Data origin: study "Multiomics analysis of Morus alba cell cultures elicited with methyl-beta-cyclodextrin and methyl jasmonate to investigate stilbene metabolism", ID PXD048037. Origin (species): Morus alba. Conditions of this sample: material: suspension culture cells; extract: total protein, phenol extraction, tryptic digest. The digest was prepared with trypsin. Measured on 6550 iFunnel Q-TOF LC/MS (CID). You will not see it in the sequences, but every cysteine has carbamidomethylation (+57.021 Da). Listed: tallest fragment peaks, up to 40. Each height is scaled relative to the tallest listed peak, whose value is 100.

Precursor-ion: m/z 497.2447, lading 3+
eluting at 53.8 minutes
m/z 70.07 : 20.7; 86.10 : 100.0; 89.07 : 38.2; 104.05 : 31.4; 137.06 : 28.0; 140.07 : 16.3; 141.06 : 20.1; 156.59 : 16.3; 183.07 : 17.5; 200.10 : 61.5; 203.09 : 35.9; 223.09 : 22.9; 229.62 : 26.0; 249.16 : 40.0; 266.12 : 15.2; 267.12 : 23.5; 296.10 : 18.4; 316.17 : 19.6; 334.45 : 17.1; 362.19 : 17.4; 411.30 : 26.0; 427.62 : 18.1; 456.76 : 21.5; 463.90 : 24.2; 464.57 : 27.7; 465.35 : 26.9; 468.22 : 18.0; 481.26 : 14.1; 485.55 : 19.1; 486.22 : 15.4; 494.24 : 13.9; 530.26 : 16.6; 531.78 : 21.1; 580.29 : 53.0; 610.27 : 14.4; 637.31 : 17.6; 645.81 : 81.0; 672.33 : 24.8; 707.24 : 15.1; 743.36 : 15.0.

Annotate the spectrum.
y2++ = 156.59, y5 = 672.33, y6 = 743.36, y8++ = 494.24, y10++ = 580.29, y11++ = 645.81, b2 = 200.10, y11-NH3++ = 637.31, b2-NH3 = 183.07, internal AML = 316.17, imm. L/I = 86.10, imm. M = 104.05

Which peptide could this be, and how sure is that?
AQMTAMLAMTQHR
How sure: 90%

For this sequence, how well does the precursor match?
From the calculated m/z, 497.2406, an error of +8.3 ppm follows.

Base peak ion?
The peak at m/z 86.10 is assigned to imm. L/I, which represents the immonium ion of leucine or isoleucine.